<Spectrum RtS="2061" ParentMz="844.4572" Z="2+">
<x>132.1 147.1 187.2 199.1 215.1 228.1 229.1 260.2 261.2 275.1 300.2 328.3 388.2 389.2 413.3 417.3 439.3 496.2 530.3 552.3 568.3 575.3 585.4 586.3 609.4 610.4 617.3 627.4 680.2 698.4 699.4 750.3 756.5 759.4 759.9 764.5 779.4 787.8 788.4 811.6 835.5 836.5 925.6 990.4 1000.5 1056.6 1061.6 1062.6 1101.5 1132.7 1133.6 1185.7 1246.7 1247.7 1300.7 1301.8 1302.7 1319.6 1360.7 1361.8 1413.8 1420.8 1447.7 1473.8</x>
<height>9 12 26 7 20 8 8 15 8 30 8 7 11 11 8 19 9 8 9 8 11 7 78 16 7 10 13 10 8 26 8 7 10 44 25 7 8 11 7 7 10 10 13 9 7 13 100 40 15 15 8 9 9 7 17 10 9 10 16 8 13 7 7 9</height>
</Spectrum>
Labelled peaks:
147.1,y1
261.2,y2
417.3,y4
530.3,y5
617.3,y6
764.5,y7
1061.6,y10
1132.7,y11
1246.7,y12
1360.7,y13
1473.8,y14
215.1,b2
328.3,b3
627.4,b6
609.4,b6-18
610.4,b6-17
187.2,a2
300.2,a3
1300.7,a13
1062.6,y10 M+1
1133.6,y11 M+1
1247.7,y12 M+1
1361.8,y13 M+1
First choice: TILNNAPEAFSLGVNK
ID confidence: high, 99%
Next best: none in contention
PTMs: none
Calculated mass: 1686.8941 Da
Precursor mass error: +3.4 ppm
Intensity explained: 41%
Organism: Nitrosopumilus maritimus
Stretches of unproven order: T1-I2, P7-A9, G13-V14

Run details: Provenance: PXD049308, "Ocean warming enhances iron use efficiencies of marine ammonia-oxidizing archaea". Material from Nitrosopumilus maritimus SCM1 was analysed. Sample conditions: strain: SCM1; material: whole cells; medium: trace metal clean medium with 1 mM ammonia. The protein sample was treated with trypsin for digestion. Instrument for these spectra: Orbitrap Fusion. Fragment tolerance: 0.5 m/z.